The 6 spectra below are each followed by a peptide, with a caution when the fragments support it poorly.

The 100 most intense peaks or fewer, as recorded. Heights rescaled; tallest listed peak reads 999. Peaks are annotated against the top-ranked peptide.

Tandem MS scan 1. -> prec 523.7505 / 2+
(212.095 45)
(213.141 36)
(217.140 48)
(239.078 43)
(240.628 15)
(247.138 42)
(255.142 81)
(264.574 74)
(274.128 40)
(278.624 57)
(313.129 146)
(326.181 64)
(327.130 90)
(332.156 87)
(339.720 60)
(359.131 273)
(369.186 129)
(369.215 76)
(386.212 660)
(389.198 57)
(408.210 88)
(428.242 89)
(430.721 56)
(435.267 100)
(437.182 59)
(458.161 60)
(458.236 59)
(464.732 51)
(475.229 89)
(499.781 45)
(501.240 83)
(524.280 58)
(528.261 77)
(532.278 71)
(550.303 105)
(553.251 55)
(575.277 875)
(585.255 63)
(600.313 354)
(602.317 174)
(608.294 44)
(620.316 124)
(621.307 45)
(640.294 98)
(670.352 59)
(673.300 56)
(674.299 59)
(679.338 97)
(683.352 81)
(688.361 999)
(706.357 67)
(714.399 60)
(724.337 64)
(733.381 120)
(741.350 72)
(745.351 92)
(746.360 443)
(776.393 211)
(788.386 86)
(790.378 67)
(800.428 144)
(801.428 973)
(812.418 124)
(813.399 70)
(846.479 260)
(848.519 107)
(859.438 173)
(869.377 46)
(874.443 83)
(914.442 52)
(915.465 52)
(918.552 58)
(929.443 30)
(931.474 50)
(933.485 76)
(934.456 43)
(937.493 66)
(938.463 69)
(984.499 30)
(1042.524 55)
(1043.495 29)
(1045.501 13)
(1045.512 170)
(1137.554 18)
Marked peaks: 255.142 is y2-NH3 | 359.131 is b3 | 369.186 is y3-H2O | 458.236 is int(GWLT) | 575.277 is y5 | 670.352 is y6-H2O | 688.361 is y6 | 874.443 is y7 | 914.442 is y8-NH3 | 931.474 is y8
Potential peptides:
  DGWLTSDPR - fairly high
Bonds covered: 4 of 8
Organism: Homo sapiens
Specificity: one end was not made by the enzyme

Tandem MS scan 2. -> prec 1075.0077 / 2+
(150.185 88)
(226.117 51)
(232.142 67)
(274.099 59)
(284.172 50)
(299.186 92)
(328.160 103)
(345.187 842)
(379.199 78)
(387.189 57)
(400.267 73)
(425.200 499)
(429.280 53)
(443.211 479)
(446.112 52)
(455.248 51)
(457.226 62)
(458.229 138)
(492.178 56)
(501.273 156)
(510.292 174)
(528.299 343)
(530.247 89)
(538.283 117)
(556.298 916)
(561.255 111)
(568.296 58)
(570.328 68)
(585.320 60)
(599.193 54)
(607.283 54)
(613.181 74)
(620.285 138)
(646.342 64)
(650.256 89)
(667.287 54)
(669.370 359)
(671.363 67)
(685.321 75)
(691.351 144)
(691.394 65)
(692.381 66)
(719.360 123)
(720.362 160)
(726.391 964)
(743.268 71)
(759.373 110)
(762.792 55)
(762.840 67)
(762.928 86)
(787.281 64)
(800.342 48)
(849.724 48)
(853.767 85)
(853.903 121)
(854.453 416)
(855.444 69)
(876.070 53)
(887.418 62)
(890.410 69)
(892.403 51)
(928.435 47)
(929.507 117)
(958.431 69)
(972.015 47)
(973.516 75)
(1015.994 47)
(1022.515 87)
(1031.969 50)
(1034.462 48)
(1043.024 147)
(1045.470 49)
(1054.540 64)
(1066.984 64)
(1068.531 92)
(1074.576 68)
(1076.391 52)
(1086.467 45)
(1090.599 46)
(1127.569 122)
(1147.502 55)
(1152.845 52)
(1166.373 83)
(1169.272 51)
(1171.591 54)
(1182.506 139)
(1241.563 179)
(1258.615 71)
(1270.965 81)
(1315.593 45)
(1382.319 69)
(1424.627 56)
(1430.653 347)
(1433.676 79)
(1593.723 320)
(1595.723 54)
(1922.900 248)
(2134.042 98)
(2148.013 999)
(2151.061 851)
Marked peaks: 226.117 is int(GPA) | 232.142 is y2 | 328.160 is y3-NH3 | 345.187 is y3 | 425.200 is b4-H2O | 443.211 is b4 | 501.273 is y5 | 528.299 is a5 | 538.283 is b5-H2O | 556.298 is b5 | 669.370 is y7 | 719.360 is b6 | 726.391 is y8 | 853.903 is y16++ | 855.444 is y9 | 890.410 is b8 | 1430.653 is y14 | 1593.723 is y15
Potential peptides:
  EVVDLYNGMC(cam)LQ(deam)GPAGVP(ox)GR - very low

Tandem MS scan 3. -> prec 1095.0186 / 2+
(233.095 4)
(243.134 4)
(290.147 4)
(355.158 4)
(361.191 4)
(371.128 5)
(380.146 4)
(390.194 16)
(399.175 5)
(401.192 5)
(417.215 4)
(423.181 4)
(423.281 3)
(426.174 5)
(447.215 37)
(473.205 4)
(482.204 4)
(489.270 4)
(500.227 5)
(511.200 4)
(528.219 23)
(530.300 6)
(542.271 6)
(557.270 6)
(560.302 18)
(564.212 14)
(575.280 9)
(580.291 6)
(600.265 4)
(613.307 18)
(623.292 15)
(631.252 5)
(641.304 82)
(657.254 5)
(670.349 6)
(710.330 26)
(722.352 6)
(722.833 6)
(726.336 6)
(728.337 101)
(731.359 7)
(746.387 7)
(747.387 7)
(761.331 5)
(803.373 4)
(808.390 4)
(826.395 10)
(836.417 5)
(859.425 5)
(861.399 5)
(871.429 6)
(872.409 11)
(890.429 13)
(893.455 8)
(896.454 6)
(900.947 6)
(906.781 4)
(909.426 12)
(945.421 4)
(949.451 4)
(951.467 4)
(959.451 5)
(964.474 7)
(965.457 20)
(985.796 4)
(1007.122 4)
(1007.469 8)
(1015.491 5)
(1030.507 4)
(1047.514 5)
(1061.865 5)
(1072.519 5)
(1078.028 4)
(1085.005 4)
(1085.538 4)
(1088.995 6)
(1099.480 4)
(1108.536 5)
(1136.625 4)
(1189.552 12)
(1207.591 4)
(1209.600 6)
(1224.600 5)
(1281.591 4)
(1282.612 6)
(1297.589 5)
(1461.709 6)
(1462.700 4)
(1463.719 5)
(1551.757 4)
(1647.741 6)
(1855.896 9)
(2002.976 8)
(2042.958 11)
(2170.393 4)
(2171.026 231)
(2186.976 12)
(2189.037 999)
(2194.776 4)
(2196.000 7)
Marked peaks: 390.194 is y3 | 399.175 is int(GFGH) | 447.215 is y4 | 500.227 is a5 | 528.219 is b5 | 560.302 is y5 | 575.280 is b12-H2O++ | 613.307 is a6 | 623.292 is b6-H2O | 641.304 is b6 | 710.330 is b7-H2O | 722.352 is y13-H2O++ | 722.833 is y13-NH3++ | 728.337 is b7 | 731.359 is y13++ | 746.387 is y6 | 890.429 is b9-H2O | 893.455 is y7 | 965.457 is b10 | 1030.507 is y19++ | 1224.600 is y10 | 1281.591 is y11 | 1461.709 is y13 | 1462.700 is y13 M+1 | 1855.896 is y17 | 2002.976 is y18 | 2042.958 is b19 | 2189.037 is precursor
Potential peptides:
  EGFGHLSPT(-h2o)GTTEFWLGNEK - very low
  EGFGHLSPTGT(-h2o)TEFWLGNEK - very low
  EGFGHLSPTGTT(-h2o)EFWLGNEK - very low
  EGFGHLSPTGTTE(-h2o)FWLGNEK - very low
The doubt is over which residue is modified.

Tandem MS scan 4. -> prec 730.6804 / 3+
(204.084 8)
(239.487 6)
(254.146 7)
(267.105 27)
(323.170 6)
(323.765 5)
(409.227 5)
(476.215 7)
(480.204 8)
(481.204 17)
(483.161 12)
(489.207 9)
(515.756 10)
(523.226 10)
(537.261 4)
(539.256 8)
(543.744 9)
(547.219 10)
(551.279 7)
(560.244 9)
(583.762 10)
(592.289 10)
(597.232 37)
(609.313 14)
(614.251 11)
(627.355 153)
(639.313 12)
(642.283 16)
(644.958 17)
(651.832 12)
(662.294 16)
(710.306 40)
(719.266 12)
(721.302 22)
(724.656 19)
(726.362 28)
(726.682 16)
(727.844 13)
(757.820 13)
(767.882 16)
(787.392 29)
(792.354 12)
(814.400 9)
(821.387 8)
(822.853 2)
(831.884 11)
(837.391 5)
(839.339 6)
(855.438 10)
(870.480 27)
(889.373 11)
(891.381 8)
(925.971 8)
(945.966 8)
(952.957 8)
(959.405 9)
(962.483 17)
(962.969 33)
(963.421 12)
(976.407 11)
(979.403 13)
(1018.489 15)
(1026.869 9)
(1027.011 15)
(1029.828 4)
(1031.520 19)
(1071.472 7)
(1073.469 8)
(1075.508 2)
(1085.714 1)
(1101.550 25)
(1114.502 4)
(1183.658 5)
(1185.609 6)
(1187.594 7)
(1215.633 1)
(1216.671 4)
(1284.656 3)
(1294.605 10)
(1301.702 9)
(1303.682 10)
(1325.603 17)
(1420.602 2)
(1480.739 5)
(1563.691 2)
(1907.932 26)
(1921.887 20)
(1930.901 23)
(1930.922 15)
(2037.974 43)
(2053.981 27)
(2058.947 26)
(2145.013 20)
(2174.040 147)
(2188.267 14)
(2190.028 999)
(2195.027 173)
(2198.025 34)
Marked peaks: nothing assigned
Potential peptides: no peptide assigned

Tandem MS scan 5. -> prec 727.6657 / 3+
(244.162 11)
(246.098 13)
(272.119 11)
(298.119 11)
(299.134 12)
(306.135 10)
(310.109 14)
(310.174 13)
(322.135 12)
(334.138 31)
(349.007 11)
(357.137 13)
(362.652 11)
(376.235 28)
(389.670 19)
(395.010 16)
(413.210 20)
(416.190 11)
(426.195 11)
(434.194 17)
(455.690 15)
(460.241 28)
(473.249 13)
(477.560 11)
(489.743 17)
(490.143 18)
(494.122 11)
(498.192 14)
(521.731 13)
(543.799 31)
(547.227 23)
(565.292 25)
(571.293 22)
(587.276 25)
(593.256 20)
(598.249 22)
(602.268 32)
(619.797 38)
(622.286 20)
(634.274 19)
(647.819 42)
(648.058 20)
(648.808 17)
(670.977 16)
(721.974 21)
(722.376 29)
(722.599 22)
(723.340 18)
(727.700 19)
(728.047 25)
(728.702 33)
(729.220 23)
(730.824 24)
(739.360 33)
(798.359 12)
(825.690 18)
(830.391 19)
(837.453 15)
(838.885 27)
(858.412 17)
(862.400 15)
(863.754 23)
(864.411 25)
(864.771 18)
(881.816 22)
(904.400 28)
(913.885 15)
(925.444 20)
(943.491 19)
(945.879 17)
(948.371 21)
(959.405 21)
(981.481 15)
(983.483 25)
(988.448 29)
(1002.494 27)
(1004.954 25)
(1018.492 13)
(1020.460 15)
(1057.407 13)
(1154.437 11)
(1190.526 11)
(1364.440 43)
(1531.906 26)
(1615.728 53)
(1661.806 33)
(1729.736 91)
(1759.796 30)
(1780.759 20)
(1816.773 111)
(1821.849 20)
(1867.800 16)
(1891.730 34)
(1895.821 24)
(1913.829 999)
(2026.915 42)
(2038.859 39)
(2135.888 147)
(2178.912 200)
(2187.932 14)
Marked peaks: 959.405 is y7-NH3 | 1004.954 is y17-H2O++ | 1190.526 is y9 | 1729.736 is y14 | 1816.773 is y15 | 1895.821 is y16-H2O | 1913.829 is y16 | 2026.915 is y17
Potential peptides:
  GPLPSN(deam)GVMHVDEC(cam)VEFHR - very low

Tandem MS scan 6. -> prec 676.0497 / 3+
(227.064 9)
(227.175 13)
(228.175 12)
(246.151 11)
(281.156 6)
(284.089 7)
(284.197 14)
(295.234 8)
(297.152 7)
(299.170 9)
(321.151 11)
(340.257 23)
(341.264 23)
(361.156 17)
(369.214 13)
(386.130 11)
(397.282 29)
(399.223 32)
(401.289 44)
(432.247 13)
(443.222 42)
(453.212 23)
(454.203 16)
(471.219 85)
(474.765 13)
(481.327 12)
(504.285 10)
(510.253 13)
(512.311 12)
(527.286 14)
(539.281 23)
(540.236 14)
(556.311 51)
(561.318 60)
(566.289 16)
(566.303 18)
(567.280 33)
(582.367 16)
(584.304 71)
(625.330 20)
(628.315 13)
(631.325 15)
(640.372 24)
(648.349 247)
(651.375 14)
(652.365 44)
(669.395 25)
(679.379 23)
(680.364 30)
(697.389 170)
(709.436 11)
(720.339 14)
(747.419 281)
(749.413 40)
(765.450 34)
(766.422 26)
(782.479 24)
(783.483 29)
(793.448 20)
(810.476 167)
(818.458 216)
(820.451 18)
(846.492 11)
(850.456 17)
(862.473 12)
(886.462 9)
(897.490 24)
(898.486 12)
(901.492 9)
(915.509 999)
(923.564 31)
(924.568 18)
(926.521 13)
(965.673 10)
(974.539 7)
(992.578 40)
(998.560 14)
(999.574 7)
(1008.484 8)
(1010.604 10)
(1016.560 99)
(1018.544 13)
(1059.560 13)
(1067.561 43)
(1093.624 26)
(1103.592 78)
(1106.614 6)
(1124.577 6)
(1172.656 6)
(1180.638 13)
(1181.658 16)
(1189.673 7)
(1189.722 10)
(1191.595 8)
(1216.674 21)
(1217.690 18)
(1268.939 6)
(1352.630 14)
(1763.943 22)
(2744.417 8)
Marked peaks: 227.175 is b2 | 284.197 is int(IIG) | 299.170 is int(IGQ) | 340.257 is b3 | 361.156 is int(SC(cam)I) | 369.214 is int(TPAV) | 397.282 is b4 | 399.223 is int(N(deam)GIL) | 401.289 is y3 | 561.318 is y4 | 628.315 is int(PAVSC(cam)I) | 631.325 is y5-NH3 | 640.372 is b6 | 648.349 is y5 | 669.395 is a7 | 679.379 is b7-H2O | 680.364 is b7-NH3 | 697.389 is b7 | 747.419 is y6 | 782.479 is a8 | 793.448 is b8-NH3 | 810.476 is b8 | 818.458 is y7 | 897.490 is y8-H2O | 898.486 is y8-H2O M+1 | 915.509 is y8 | 923.564 is b9 | 924.568 is b9 M+1 | 992.578 is b10-H2O | 1016.560 is y9 | 1093.624 is b11-H2O | 1103.592 is y10 | 1216.674 is y11
Potential peptides:
  LIIGQN(deam)GILSTPAVSC(cam)IIR - fairly high
  LIIGQ(deam)NGILSTPAVSC(cam)IIR - very low
The doubt is over which residue is modified.
Bonds covered: 14 of 18
Organism: Homo sapiens

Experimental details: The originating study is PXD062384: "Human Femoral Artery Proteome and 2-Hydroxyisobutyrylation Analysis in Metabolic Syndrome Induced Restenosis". The sample comes from Homo sapiens. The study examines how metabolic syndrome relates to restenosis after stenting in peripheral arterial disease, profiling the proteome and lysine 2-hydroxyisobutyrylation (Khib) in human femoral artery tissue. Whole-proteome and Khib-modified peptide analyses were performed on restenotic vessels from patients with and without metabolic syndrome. Proteolysis was carried out with trypsin. Instrument of acquisition: timsTOF Pro. Peaks come from MaxQuant's processed lists, in which most multiply charged fragments are given as 1+.